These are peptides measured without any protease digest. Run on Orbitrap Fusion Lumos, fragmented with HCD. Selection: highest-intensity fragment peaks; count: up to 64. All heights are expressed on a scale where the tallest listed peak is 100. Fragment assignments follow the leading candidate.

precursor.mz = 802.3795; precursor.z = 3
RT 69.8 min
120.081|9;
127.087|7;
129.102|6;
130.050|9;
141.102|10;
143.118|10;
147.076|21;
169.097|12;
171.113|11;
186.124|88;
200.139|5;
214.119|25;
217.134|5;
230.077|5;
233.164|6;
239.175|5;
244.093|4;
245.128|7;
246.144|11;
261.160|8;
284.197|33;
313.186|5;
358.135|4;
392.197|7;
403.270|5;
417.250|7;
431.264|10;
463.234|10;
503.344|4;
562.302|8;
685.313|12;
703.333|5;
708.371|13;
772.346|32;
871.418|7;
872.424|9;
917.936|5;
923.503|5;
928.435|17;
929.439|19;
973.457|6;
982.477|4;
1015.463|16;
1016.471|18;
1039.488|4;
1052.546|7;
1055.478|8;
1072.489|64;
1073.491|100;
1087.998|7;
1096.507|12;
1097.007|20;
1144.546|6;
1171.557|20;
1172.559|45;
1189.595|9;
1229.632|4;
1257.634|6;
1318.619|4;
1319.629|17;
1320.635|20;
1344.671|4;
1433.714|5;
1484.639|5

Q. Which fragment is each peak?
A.
- F immonium, 120.081
- y(1)-NH3, 130.050
- y(1), 147.076
- a(2), 186.124
- b(2), 214.119
- y(2), 246.144
- SKP internal, 313.186
- NDQ internal, 358.135
- PFF internal, 392.197
- PFFA internal, 463.234
- PFFAV internal, 562.302
- y(6), 708.371
- y(16)^2, 917.936
- y(8), 923.503
- y(17)-NH3^2, 973.457
- y(18)^2, 1039.488
- y(9), 1052.546
- y(19)-NH3^2, 1087.998
- y(19)^2, 1096.507
- y(19)^2 iso1, 1097.007
- y(10)-NH3, 1172.559
- y(10), 1189.595
- y(11), 1320.635
- y(12), 1433.714

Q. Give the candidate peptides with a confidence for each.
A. NVNDQTNEGIMHESKPFFAVQ
Reliability: firm
Alternative assignments: n/a

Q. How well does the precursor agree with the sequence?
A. The mass error is +2.0 ppm, as the calculated m/z is 802.3779.

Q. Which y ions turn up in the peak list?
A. y1, y2, y6, y8, y9, y10, y11, y12, y16, y18 and y19.

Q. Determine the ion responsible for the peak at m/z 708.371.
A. The ion observed at m/z 708.371 is y(6). It represents the last 6 residues (PFFAVQ), charge 1+.